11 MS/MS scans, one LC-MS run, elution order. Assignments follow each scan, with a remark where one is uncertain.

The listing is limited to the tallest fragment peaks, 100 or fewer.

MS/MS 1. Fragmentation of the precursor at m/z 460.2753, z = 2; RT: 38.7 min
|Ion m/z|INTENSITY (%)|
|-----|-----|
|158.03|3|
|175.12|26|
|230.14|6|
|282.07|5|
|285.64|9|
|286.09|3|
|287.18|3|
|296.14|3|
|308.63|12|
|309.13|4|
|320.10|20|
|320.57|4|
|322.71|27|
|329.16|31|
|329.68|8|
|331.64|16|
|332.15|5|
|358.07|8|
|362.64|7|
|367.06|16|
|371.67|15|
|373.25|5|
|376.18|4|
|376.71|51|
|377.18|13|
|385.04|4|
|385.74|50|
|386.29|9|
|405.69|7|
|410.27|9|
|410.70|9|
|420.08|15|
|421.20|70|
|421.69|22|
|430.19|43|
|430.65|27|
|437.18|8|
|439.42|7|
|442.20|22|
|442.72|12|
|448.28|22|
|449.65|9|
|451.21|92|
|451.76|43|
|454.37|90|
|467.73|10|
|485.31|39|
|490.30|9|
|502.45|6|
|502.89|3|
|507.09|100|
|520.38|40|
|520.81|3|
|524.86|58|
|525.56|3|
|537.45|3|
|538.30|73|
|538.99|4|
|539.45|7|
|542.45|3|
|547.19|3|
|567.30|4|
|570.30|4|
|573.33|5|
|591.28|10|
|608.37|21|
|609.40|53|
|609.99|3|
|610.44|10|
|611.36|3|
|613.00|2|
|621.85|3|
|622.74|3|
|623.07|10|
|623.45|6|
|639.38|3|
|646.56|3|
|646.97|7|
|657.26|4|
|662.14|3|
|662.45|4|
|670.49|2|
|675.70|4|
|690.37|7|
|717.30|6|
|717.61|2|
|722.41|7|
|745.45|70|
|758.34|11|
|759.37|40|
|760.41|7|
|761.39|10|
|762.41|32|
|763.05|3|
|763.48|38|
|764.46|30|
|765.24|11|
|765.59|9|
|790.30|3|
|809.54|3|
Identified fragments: none
Leading candidate: not identified

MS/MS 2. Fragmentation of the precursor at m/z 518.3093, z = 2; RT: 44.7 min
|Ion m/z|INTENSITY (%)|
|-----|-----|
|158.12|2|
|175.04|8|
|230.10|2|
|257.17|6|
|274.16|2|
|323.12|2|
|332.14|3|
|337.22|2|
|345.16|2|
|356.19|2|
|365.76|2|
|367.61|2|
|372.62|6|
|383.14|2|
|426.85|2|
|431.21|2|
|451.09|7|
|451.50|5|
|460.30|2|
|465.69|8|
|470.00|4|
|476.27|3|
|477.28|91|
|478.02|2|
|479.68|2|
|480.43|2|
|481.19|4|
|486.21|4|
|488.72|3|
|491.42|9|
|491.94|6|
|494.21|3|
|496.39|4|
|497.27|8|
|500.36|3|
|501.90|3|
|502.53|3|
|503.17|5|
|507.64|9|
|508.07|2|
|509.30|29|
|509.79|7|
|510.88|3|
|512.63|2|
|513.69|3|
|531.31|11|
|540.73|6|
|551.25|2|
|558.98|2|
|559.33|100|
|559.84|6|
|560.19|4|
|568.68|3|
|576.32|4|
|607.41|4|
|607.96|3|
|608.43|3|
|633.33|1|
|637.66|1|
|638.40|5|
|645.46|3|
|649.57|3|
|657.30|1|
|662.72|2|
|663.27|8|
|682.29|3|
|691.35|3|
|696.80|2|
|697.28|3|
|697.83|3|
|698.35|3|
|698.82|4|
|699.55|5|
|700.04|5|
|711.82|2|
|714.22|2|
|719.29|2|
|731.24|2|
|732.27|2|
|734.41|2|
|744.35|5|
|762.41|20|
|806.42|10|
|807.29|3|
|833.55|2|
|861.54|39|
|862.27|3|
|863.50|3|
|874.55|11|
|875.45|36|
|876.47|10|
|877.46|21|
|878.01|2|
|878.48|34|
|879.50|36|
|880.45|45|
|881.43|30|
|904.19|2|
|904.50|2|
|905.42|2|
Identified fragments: 158.12 (y(1)-NH3) | 175.04 (y(1)) | 257.17 (y(2)-NH3) | 274.16 (y(2)) | 356.19 (y(3)-NH3) | 460.30 (y(4)) | 477.28 (b(2)) | 509.30 (p-H2O++) | 559.33 (y(5)) | 576.32 (b(3)) | 663.27 (b(4)) | 744.35 (b(5)-H2O) | 762.41 (b(5)) | 861.54 (b(6))
Leading candidate: (+304.21)-GDVSVVR
Probability: 0.85
Close rivals: another sequence or form (0.15)

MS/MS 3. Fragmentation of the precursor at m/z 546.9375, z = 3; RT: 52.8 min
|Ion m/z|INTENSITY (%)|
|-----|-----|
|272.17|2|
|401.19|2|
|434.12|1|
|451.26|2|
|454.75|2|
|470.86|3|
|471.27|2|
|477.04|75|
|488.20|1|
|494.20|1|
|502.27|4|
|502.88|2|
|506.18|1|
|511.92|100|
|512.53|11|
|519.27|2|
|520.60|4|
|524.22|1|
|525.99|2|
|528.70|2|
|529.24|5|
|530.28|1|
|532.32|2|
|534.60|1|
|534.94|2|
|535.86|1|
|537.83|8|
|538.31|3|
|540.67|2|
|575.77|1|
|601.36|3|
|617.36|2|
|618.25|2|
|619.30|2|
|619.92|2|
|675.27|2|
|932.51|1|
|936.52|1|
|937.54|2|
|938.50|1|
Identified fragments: none
Leading candidate: none found

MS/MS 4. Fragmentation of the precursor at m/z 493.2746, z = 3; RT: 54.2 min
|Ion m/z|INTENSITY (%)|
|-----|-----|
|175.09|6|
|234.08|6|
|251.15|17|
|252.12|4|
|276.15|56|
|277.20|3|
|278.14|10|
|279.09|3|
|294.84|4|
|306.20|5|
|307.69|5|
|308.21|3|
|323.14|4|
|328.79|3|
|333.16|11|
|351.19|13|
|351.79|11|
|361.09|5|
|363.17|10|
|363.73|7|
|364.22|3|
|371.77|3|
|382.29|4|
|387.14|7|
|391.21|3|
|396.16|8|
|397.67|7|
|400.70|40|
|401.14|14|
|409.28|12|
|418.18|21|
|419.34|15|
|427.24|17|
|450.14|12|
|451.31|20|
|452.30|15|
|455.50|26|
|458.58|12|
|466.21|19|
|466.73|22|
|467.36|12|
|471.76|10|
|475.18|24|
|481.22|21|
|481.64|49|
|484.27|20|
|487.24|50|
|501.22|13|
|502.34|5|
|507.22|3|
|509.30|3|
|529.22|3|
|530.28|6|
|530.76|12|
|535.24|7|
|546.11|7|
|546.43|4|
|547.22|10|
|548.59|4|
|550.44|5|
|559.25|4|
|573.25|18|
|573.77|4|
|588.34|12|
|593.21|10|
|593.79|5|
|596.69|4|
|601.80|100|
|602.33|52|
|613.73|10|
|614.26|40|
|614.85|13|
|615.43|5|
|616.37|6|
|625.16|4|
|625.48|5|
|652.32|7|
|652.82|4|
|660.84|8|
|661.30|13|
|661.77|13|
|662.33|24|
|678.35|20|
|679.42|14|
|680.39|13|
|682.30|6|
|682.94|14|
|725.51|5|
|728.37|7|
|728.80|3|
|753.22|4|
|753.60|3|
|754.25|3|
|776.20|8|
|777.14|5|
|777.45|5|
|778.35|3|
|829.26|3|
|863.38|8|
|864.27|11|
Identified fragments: none
Leading candidate: no reliable match

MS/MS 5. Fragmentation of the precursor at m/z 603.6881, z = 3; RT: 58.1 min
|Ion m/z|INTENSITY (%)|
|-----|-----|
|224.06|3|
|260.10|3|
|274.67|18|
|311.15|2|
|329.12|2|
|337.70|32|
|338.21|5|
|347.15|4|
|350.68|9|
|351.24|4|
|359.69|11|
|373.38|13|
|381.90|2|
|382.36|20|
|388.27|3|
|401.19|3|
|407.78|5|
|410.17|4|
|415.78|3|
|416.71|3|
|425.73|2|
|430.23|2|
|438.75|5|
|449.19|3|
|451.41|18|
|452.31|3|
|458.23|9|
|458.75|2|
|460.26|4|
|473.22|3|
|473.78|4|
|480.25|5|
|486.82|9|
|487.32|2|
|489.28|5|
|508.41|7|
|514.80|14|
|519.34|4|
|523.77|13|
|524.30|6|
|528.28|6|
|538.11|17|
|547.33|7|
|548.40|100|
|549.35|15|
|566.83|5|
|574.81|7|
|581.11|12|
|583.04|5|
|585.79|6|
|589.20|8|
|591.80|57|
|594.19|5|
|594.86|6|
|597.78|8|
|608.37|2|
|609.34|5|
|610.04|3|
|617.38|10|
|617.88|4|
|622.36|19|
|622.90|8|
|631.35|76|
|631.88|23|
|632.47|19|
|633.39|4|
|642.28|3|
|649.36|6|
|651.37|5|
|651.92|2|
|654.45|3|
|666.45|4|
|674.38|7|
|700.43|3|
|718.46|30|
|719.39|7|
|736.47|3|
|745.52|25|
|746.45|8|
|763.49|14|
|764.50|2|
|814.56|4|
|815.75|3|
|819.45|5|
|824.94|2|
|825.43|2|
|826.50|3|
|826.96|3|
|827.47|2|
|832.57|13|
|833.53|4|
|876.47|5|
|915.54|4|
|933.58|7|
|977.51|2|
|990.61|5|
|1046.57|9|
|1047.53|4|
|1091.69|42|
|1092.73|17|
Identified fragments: 382.36 (y(5)++) | 451.41 (y(1)) | 452.31 (y(1) M+1) | 508.41 (y(2)) | 514.80 (b(7)-H2O++) | 523.77 (b(7)++) | 591.80 (b(9)-H2O++) | 597.78 (p-H2O+++) | 609.34 (y(3)) | 654.45 (b(3)) | 666.45 (y(4)) | 745.52 (y(5)-H2O) | 763.49 (y(5)) | 764.50 (y(5) M+1) | 1046.57 (b(7)) | 1047.53 (b(7) M+1)
Leading candidate: (+304.21)-HLVFTGSPGTGK(+304.21)
Probability: 0.90

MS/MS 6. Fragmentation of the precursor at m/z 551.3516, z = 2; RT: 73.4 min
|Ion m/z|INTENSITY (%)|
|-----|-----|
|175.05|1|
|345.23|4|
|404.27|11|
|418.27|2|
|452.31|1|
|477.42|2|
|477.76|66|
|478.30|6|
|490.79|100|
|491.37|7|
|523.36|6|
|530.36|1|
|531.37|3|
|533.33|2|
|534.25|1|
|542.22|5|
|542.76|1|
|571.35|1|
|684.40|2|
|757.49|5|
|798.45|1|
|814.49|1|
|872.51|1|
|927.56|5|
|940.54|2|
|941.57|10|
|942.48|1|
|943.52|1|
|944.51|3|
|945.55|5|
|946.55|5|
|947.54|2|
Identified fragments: 345.23 (y(3)) | 418.27 (b(1)) | 531.37 (b(2)) | 542.22 (p-H2O++) | 757.49 (b(4)) | 814.49 (b(5)) | 927.56 (b(6))
Leading candidate: (+304.21)-LLPEGLR
Probability: 0.80
Close rivals: another sequence or form (0.20)

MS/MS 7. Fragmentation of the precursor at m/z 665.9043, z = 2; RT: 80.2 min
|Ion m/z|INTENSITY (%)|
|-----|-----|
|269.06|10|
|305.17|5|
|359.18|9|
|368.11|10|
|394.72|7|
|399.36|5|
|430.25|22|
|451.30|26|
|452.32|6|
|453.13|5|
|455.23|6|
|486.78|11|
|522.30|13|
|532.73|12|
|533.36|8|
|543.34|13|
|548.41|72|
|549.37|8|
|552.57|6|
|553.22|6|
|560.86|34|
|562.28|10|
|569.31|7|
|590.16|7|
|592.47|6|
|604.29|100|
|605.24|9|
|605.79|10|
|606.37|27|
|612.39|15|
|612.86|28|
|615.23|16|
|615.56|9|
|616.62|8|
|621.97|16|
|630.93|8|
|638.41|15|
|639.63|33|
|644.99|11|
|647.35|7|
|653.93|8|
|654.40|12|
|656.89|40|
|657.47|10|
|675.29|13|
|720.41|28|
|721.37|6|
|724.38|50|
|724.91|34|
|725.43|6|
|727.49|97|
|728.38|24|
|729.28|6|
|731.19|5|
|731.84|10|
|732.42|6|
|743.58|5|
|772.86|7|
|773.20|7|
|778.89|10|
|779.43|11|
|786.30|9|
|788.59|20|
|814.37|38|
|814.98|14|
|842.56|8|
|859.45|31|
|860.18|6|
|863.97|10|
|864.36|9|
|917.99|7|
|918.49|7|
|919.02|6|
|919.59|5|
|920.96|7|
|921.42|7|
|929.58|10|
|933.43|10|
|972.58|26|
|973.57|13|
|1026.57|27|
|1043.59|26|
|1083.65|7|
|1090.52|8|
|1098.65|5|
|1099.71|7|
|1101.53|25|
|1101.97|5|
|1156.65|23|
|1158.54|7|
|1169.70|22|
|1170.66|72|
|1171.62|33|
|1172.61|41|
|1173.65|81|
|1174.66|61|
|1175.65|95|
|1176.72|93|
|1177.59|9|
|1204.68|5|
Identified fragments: 359.18 (y(3)) | 455.23 (y(4)-NH3) | 543.34 (y(5)) | 604.29 (b(3)) | 605.24 (b(3) M+1) | 647.35 (a(4)) | 656.89 (p-H2O++) | 675.29 (b(4)) | 727.49 (y(7)) | 728.38 (y(7) M+1) | 788.59 (b(5)) | 842.56 (y(8)) | 859.45 (b(6)) | 929.58 (y(9)) | 972.58 (b(7)) | 973.57 (b(7) M+1) | 1043.59 (b(8)) | 1156.65 (b(9))
Leading candidate: (+304.21)-PSDAIALALR
Probability: 0.90

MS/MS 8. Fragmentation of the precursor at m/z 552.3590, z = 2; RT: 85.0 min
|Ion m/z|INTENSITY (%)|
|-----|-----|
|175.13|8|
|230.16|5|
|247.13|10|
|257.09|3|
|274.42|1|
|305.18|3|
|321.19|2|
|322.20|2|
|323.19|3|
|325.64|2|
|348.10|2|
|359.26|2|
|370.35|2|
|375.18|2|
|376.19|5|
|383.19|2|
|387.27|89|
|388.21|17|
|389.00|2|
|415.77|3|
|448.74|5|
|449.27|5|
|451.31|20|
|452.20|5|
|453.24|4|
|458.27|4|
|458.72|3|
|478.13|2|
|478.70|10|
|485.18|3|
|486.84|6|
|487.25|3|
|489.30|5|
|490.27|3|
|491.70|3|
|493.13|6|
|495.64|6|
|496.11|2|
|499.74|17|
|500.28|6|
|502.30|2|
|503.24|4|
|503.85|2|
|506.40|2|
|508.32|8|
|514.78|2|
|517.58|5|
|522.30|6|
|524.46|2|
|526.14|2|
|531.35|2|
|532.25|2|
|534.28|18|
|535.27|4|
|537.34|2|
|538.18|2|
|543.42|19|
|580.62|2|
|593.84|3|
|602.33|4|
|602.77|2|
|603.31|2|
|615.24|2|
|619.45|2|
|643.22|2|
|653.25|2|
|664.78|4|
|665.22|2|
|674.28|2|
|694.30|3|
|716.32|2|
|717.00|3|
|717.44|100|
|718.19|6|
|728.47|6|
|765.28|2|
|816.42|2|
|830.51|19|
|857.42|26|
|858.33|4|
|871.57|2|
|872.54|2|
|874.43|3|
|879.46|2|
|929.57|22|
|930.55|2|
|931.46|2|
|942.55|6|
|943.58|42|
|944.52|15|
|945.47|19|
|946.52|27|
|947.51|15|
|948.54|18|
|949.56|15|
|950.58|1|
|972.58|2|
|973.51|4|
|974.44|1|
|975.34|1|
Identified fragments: 175.13 (y(1)) | 376.19 (b(1)) | 387.27 (y(3)) | 388.21 (y(3) M+1) | 489.30 (b(2)) | 502.30 (y(4)) | 543.42 (p-H2O++) | 602.33 (b(3)) | 717.44 (b(4)) | 728.47 (y(6)) | 830.51 (b(5)) | 929.57 (b(6)) | 930.55 (b(6) M+1)
Leading candidate: (+304.21)-ALLDLVR
Probability: 0.85
Close rivals: another sequence or form (0.15)

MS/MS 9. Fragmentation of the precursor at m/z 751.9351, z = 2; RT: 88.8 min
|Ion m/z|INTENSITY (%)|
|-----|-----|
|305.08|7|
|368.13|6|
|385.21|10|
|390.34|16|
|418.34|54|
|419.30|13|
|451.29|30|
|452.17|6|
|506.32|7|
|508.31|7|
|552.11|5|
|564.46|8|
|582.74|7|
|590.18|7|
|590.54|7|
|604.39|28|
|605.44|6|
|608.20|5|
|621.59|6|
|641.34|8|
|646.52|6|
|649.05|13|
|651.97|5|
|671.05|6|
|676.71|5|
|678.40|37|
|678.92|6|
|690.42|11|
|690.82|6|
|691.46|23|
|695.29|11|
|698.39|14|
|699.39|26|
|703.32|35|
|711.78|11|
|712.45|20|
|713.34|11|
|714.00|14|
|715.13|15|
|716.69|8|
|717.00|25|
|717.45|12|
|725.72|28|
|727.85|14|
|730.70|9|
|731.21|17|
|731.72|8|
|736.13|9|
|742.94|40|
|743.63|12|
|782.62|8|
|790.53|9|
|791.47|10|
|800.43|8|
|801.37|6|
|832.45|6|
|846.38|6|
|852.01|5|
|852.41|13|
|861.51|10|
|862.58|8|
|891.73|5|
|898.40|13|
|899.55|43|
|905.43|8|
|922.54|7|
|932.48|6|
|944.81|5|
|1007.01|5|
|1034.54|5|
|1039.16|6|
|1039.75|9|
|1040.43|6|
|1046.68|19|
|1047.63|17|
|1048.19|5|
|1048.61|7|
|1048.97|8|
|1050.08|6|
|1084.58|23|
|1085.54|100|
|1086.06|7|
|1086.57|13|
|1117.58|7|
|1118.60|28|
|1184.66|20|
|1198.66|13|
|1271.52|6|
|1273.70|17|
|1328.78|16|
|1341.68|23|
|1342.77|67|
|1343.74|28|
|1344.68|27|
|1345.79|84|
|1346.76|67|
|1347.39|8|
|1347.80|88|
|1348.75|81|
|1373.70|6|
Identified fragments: none
Leading candidate: none found

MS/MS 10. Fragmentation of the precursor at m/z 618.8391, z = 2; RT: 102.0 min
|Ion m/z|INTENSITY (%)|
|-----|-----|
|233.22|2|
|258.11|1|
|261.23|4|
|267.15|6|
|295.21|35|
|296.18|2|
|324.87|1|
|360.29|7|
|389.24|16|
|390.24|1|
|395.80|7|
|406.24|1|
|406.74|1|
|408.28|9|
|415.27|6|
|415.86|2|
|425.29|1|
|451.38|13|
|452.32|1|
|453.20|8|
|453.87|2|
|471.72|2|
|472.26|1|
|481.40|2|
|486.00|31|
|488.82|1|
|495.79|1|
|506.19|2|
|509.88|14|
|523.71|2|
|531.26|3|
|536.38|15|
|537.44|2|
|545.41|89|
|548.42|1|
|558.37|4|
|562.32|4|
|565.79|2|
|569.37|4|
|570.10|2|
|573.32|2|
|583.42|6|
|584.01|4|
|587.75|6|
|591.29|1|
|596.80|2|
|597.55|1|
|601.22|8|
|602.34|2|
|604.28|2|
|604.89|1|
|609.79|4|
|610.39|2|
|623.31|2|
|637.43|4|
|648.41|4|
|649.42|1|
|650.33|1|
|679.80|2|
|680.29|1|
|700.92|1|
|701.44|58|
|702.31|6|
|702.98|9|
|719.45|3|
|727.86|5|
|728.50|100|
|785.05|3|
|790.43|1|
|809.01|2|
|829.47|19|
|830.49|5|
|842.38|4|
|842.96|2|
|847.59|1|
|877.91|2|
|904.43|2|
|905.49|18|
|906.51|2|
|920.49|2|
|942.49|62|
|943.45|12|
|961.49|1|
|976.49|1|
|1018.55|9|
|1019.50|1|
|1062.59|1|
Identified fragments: none
Leading candidate: not identified

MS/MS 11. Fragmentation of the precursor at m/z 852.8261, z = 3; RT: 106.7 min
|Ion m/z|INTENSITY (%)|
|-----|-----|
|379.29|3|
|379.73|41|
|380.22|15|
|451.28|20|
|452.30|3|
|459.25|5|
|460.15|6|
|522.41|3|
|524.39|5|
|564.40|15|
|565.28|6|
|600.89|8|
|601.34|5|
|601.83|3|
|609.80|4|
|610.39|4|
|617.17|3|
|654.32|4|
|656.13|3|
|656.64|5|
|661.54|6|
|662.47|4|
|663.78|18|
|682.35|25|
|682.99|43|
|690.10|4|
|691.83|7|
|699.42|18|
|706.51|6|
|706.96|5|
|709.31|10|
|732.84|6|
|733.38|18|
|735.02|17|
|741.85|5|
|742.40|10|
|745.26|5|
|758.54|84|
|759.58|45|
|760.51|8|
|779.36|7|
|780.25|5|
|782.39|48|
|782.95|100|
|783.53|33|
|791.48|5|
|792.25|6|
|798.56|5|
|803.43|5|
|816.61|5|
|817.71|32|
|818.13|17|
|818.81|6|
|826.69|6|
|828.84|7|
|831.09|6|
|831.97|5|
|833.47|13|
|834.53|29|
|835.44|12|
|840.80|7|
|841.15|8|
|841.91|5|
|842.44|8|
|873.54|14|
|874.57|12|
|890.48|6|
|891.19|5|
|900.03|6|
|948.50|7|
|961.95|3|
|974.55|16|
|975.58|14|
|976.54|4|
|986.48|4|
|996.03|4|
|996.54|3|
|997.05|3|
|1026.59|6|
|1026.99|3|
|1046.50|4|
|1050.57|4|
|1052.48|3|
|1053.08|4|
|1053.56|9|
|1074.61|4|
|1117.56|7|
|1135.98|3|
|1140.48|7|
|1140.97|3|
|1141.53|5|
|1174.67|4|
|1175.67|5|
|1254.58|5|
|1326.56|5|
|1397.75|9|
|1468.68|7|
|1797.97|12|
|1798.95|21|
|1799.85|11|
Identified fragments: none
Leading candidate: unassigned

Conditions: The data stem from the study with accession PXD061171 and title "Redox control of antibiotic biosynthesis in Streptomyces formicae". The sample was sourced from Streptomyces formicae. Sample details: material: whole-cell biomass; medium: SFM agar; time: 5 days growth. Digest: trypsin. Instrument = Orbitrap Eclipse; fragmentation = CID. Fragment tolerance: 0.5 m/z.